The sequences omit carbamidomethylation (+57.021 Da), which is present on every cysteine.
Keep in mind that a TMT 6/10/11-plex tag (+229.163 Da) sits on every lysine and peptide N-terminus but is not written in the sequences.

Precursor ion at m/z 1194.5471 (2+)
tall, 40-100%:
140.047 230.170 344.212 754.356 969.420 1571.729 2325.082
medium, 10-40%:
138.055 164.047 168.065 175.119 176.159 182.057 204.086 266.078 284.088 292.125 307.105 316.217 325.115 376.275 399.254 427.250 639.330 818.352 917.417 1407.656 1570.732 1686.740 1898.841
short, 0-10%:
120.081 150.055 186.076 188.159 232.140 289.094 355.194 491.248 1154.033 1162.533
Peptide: NM[Oxidation]PDDYPLLDSNNCFTAR
Chance of being right: 0.90
Alternatives: none found
Theoretical neutral mass: 2387.0725 Da
Explained intensity: 42%
Bonds covered: 6 of 17
Source protein: Uncharacterized protein (NEMVEDRAFT_v1g246686, A7SQ27)
Position in protein: 242-259
Species: Nematostella vectensis
Observed mass: 2387.080 Da
Residues whose order the peaks leave open: P3-D5, P7-D10, S11-A17
Peak labels: {"y1": 175.119, "y8": 969.420, "y12": 1407.656, "y13": 1570.732, "b1": 344.212, "b2": 491.248, "b5": 818.352, "b2-64": 427.250, "b4-64": 639.330, "b5-64": 754.356, "b6-64": 917.417, "a1": 316.217, "F immonium": 120.081, "cleaved tag": 230.170}

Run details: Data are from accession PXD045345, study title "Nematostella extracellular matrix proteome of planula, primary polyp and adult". Biological source: Nematostella vectensis. Sample conditions: material: decellularized mesoglea (extracellular matrix). Proteins were cut into peptides with trypsin. Instrument: Q Exactive.